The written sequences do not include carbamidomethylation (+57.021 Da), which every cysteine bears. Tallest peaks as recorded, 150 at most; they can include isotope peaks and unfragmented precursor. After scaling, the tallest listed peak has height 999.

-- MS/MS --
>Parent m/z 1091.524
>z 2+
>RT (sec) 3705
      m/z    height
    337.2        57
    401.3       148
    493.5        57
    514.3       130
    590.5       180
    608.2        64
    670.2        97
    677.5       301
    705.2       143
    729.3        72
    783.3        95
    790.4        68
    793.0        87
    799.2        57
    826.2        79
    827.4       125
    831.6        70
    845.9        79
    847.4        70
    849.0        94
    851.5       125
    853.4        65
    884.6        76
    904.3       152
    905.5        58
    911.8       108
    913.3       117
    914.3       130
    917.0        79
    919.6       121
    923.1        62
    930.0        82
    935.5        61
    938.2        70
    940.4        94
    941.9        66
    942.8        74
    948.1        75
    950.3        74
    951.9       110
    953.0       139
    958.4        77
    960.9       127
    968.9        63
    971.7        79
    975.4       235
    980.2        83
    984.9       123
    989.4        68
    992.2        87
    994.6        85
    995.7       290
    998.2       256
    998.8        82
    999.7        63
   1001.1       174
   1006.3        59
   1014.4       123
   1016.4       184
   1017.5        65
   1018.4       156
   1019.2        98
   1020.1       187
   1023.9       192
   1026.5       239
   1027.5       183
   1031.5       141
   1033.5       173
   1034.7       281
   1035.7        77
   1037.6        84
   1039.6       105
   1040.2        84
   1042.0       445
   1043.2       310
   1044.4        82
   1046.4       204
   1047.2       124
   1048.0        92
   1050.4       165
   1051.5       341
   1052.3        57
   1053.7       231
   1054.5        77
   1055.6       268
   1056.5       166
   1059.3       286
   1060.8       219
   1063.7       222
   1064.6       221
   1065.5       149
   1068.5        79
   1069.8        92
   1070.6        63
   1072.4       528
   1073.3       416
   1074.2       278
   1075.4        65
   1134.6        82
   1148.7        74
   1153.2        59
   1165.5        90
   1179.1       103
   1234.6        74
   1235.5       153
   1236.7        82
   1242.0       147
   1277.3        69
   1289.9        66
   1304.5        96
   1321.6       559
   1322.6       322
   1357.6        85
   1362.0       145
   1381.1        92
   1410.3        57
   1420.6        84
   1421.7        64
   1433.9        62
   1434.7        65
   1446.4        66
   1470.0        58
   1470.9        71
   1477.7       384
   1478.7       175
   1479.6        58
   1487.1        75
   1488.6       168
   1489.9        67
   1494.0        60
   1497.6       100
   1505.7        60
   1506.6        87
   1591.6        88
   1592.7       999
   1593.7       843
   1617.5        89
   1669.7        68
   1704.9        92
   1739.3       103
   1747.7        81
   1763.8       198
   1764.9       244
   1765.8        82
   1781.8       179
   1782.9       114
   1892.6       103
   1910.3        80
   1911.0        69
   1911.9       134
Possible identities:
#1 FNTNIN(deam)GVSTDNGGLYIEPR | 80%
#2 FNTNINGVSTDN(deam)GGLYIEPR | 15%
The fragments leave the site open.
Protein's organism: Hathewaya histolytica | Precursor neutral mass: 2181.033 Da
Fragment matches for the leading candidate:
m/z 1592.7: y15+
m/z 1593.7: y15+ iso1
m/z 1321.6: y12+
m/z 1477.7: y14+
m/z 1322.6: y12+ iso1
m/z 677.5: y5+
m/z 1764.9: b17-NH3+
m/z 1763.8: b17-H2O+
m/z 590.5: b5+
m/z 1781.8: b17+
m/z 1478.7: y14+ iso1
m/z 1488.6: b15-NH3+
m/z 1018.4: y9+ or y19++
m/z 904.3: y8+
m/z 401.3: y3+
m/z 705.2: b6+
m/z 1031.5: b10-H2O+
m/z 514.3: y4+
m/z 1782.9: b17+ iso1
m/z 1420.6: y13+
m/z 1765.8: b17-NH3+ iso1
m/z 1234.6: y11+
m/z 847.4: y7+
m/z 1911.0: b18+
m/z 790.4: y6+
m/z 853.4: y16++
m/z 1421.7: y13+ iso1
m/z 1505.7: b15+
m/z 905.5: y8+ iso1

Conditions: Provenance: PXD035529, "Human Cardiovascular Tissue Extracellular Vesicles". Conditions of this sample: organism: Homo sapiens; material: aortic valve tissue extracellular vesicles. The protease here was trypsin. The measurements used Orbitrap Fusion Lumos as the mass spectrometer and CID for fragmentation. Fragment masses are of low resolution, good to about 0.5 m/z.